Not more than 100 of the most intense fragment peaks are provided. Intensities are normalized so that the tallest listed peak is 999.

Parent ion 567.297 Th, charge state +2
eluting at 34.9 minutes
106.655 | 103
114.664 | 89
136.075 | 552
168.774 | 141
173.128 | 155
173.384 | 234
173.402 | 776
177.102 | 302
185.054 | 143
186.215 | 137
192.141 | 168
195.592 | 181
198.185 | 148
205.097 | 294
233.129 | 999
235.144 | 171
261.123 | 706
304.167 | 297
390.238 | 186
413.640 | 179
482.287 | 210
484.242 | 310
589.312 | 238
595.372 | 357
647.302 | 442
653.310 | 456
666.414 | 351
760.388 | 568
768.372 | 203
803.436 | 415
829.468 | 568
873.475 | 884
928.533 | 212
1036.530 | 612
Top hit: PYILYYSSK
Confidence: 99%
Chemical formula: C56H80N10O15
Calculated monoisotopic mass: 1132.5805 Da
Intensity explained: 45%
Cleavages seen: 5 of 8
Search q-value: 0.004
Protein's organism: Ferrimicrobium acidiphilum
Measured neutral mass: 1132.579 Da
Termini: one end was not made by the enzyme
Order not shown by the fragments: Y6-K9
Identified fragments:
* 136.08 = imm(Y)
* 233.13 = a2
* 261.12 = b2
* 390.24 = int(YIL)
* 484.24 = y4
* 647.30 = y5
* 760.39 = y6
* 873.48 = y7
* 1036.53 = y8

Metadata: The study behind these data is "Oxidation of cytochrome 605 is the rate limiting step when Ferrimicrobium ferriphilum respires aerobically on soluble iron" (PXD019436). organism=Ferrimicrobium acidiphilum DSM 19497. Recorded for this sample: run type: fraction series; strain: DSM 19497; material: cells; fraction: basic reverse phase fraction 02. Proteolysis: trypsin. Recorded with HCD fragmentation (instrument: Orbitrap Fusion).